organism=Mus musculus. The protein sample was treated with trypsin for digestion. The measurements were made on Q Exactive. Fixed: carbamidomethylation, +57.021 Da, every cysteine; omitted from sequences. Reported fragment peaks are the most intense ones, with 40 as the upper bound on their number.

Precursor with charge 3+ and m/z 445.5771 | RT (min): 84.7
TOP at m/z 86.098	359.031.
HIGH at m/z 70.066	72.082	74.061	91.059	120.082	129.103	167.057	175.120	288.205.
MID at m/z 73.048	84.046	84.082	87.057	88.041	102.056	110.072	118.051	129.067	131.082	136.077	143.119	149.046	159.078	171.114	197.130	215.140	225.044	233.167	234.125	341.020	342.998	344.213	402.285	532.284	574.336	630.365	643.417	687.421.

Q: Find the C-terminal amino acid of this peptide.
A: R = arginine.

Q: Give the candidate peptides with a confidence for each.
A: TGLNFDLGDKVR
Confidence in the match: 99%
Lower-ranked matches: n/a

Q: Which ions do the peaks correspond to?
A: 175.120 = y(1); 402.285 = y(3); 574.336 = y(5); 687.421 = y(6); 344.213 = y(6)^2; 532.284 = y(9)^2; 159.078 = b(2); 74.061 = a(1); 131.082 = a(2); 143.119 = int. GL-CO; 171.114 = int. GL; 72.082 = immonium V; 84.082 = immonium K-NH3; 86.098 = immonium L/I; 87.057 = immonium N; 88.041 = immonium D; 120.082 = immonium F

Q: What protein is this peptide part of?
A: Complement C2 (C2, P21180), residues 168 to 179; number of other genes with the same peptide: 1.